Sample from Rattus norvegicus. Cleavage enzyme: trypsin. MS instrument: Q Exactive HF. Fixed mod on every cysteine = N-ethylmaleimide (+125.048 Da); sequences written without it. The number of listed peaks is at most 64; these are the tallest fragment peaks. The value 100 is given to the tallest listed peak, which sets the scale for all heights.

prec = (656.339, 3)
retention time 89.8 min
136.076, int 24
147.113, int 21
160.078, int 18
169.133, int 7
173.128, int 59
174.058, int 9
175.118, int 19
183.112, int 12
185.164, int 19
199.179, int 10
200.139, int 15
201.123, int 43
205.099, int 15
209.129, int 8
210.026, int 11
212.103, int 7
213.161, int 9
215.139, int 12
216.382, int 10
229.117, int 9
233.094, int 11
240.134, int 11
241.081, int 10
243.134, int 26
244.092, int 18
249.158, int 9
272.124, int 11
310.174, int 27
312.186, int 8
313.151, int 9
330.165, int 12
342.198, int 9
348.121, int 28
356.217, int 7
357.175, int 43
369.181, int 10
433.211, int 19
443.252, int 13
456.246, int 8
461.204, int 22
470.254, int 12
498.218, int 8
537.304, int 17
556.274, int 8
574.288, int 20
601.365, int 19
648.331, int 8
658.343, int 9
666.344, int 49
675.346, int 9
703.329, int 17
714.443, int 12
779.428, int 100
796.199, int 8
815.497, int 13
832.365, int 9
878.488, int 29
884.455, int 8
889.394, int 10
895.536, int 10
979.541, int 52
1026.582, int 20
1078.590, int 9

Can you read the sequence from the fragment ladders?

Precursor: m/z 656.339; charge: 3+; neutral mass: 1965.995 Da.

Take water plus a proton (19.018) as the start and read the y series from the C-terminus:
y1 147.113: +128.095 = K
y2 310.174: +163.061 = Y
y4 537.304: +227.130 = tentatively A + R, or L/I + N, or Q + V, order unknown
y5 666.344: +129.040 = E
y6 779.428: +113.084 = L/I
y7 878.488: +99.060 = V
y8 979.541: +101.053 = T
Interval from the last y ion to the full peptide (MH+): 987.46 = a stretch of undetermined residues

b ladder from the N-terminus, baseline proton = 1.007:
b2 233.094: +232.087 = tentatively M + T, order unknown
b3 348.121: +115.027 = D
b4 461.204: +113.083 = L/I
b5 574.288: +113.084 = L/I
b6 703.329: +129.041 = E
b7 832.365: +129.036 = E
b8 889.394: +57.029 = G

Between the cleavages of b 889.394 and y 979.541, by the precursor mass: 99.07 = V

Partial sequence: (232.087 Da)DLLEEGVTVLE(227.130 Da)YK. L stands for leucine or isoleucine, which have the same mass.

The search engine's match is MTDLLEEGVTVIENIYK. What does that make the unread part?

232.087 = MT (calculated 232.088)
227.130 = NI (calculated 227.127)
The whole peptide comes to 1965.997 Da, against 1965.995 measured.

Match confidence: confident
Peak identities: y6+ (779.428); internal VT-CO (173.128); y8+ (979.541); y5+ (666.344); internal IEN (357.175); internal VT (201.123); y7+ (878.488); b3+ (348.121); y2+ (310.174); internal LE (243.134); imm Y (136.076); b4+ (461.204); y1+ (147.113); b5+ (574.288); a4+ (433.211); internal VI-CO (185.164); internal EN (244.092); y4+ (537.304); b6+ (703.329); a2+ (205.099); internal TDL (330.165); internal LE-CO (215.139); internal VT-H2O (183.112); b2+ (233.094); b8+ (889.394); internal VI (213.161); internal DL (229.117); b7+ (832.365); y5-H2O+ (648.331); internal VIEN (456.246); b5-H2O+ (556.274); internal LLE (356.217)